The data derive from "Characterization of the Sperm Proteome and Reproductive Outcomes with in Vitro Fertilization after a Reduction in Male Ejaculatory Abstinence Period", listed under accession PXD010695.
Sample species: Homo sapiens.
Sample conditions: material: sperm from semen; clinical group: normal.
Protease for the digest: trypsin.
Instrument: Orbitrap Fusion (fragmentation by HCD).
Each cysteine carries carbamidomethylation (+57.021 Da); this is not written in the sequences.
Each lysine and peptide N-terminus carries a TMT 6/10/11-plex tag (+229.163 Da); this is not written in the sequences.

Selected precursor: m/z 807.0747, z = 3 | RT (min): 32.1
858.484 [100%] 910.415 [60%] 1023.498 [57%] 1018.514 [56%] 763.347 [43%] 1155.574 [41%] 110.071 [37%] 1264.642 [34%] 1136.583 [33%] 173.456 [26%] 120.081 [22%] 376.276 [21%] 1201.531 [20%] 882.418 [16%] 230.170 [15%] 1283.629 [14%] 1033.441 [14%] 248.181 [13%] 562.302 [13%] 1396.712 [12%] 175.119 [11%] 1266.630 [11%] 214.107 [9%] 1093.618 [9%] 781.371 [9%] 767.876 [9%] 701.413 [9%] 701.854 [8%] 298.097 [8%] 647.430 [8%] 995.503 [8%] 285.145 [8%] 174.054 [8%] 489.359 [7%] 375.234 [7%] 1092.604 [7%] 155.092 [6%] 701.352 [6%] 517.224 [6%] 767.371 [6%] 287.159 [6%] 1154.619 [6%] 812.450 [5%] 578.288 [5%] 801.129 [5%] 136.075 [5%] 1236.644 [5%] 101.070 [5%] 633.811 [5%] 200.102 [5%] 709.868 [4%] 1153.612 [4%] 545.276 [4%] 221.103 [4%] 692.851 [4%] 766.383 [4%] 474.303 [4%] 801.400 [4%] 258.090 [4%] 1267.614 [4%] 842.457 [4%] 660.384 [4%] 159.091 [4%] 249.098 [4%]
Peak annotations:
101.070  Q immonium
110.071  H immonium
120.081  F immonium
159.091  W immonium
175.119  y1+
230.170  cleaved tag
258.090  internal CP
298.097  internal HC
375.234  y3+
474.303  y4+
545.276  b3+
578.288  y9++
633.811  y10-NH3++
660.384  y5+
701.352  b9++
701.854  b9++ M+1
763.347  b4+
781.371  b10++
801.400  precursor-NH3+++
858.484  y7+
882.418  a5+
910.415  b5+
995.503  a6+
1018.514  y8+
1023.498  b6+
1136.583  b7+
1155.574  y9+
1236.644  a8+
1264.642  b8+
1283.629  y10+
1396.712  y11+
Possible identities:
1. GEEW(+31.99)FILQHCPTWVSLR [fairly high, 90%]
Molecular formula: C108[13C]4H164N27[15N]O30S
Calculated monoisotopic mass: 2418.1993 Da
Share of listed intensity explained: 70%
Cleavages seen: 12 of 16
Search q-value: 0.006
Protein: Fascin-3 (FSCN3, Q9NQT6)
Residues: 253-269
Taxon: Homo sapiens
Order not shown by the fragments: G1-E3, P11-T12, S15-L16